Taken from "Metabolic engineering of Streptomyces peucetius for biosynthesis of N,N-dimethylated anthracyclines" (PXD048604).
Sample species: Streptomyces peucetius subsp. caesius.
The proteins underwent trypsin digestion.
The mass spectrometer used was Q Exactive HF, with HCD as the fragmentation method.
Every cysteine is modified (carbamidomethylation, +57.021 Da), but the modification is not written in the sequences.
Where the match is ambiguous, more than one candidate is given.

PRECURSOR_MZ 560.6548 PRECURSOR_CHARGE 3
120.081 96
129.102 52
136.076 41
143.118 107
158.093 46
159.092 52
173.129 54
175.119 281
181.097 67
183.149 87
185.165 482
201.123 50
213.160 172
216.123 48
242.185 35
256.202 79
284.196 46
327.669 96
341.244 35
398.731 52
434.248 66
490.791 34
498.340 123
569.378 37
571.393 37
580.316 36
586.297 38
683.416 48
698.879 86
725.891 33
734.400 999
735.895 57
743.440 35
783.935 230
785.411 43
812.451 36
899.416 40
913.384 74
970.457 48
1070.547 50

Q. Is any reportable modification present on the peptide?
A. No, none to report.

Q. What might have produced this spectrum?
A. IVAAVREEENAPLLR
Assignment confidence: 99%

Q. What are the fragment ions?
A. 175.119 y1 | 498.340 y4 | 569.378 y5 | 683.416 y6 | 1070.547 y9 | 698.879 y12^2 | 734.400 y13^2 | 783.935 y14^2 | 213.160 b2 | 284.196 b3 | 158.093 y1-NH3 | 725.891 y13-NH3^2 | 185.165 a2 | 256.202 a3

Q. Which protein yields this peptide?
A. Potassium channel family protein (OGH68_18905, A0ABY6IAU8), residues 239 to 253.

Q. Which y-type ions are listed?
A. y1, y4, y5, y6, y9, y12, y13 and y14.